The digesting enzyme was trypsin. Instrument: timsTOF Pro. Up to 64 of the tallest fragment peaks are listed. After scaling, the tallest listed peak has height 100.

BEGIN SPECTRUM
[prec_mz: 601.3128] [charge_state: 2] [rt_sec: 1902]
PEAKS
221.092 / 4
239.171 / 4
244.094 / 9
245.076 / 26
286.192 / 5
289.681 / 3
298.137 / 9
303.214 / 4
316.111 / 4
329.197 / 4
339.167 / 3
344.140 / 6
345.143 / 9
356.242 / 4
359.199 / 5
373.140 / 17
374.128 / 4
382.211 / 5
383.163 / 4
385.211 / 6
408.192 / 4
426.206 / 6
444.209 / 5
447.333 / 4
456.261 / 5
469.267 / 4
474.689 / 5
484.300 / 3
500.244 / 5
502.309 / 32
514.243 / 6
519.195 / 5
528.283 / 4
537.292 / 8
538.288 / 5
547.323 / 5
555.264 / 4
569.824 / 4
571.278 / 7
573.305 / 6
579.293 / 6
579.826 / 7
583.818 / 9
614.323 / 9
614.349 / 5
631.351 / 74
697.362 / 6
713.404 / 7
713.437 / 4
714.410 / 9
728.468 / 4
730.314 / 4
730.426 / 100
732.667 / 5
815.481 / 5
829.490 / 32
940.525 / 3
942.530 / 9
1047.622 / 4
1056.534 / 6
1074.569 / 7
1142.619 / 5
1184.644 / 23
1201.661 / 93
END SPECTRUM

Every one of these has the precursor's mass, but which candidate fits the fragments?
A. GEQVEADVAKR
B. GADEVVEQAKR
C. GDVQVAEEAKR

The answer is GADEVVEQAKR, option B. Matching b and y ions: 1 for A, 9 for B and 1 for C.

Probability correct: 99%
Labelled peaks: b3 = 244.094, y2-NH3 = 286.192, y2 = 303.214, a4 = 345.143, y3-H2O = 356.242, b4 = 373.140, y4-H2O = 484.300, y4 = 502.309, y9-H2O++ = 528.283, y9++ = 537.292, b6 = 571.278, y5-NH3 = 614.323, y5 = 631.351, y6-NH3 = 713.404, y6 = 730.426, y7 = 829.490, y8-H2O = 940.525, y9-NH3 = 1056.534